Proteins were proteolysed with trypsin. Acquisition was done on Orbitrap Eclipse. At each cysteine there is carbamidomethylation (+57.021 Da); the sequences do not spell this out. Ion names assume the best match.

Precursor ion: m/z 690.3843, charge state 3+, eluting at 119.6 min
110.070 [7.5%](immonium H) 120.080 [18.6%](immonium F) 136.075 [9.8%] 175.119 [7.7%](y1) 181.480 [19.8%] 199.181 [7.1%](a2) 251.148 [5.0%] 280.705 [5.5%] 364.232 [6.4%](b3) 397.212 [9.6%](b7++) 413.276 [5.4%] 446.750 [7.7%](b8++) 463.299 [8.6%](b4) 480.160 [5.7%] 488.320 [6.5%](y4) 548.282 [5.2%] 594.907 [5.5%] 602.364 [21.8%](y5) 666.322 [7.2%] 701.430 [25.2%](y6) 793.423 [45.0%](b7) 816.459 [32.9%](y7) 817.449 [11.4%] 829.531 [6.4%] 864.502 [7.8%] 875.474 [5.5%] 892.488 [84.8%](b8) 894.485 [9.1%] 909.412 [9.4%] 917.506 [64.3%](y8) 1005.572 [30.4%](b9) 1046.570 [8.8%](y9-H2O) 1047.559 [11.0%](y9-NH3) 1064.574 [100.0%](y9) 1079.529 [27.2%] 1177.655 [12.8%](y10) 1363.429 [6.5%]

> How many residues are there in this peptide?
A total of 18 residues.

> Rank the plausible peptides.
ILHVSENVIFTDVNSILR [near certain, 99%]

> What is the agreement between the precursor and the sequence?
By calculation the m/z is 690.3845, which means an error of -0.3 ppm.